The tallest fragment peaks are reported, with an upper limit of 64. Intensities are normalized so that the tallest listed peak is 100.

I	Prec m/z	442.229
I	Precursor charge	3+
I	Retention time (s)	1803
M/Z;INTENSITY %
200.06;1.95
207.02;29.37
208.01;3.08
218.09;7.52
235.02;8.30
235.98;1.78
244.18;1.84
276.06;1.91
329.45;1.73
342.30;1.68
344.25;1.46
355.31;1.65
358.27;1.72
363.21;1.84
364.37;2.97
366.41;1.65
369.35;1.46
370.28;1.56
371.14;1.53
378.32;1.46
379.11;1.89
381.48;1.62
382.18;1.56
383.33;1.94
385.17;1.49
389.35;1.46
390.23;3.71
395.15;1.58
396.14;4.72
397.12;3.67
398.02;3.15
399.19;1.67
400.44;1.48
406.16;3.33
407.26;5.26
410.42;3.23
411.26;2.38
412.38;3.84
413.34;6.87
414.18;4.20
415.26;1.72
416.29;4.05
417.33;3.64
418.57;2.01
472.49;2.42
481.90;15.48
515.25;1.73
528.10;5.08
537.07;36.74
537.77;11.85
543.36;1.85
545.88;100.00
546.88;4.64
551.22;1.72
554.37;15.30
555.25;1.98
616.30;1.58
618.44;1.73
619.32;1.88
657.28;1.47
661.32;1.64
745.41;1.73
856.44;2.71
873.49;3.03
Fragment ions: 218.09 y2; 481.90 y9(2+); 545.88 y10(2+); 235.02 b2; 554.37 b10(2+); 537.07 y10-H2O(2+); 537.77 y10-NH3(2+); 207.02 a2
Call: SFQETSAIKDAK
P(correct): 0.98
PTMs: none; Formula: C57H93N15O21; Matched intensity: 62%; Bond coverage: 3 of 11; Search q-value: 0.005; Measured neutral mass: 1323.665 Da; Residues the ladder does not order: S1-F2, E4-D10, A11-K12

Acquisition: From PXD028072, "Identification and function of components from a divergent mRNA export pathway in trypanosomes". The analysed material came from Trypanosoma cruzi Dm28c. Sample details: strain: Dm28c; genotype: wild type. Proteolysis: trypsin. These spectra were measured on LTQ Orbitrap XL ETD. Fragment tolerance: 0.5 m/z.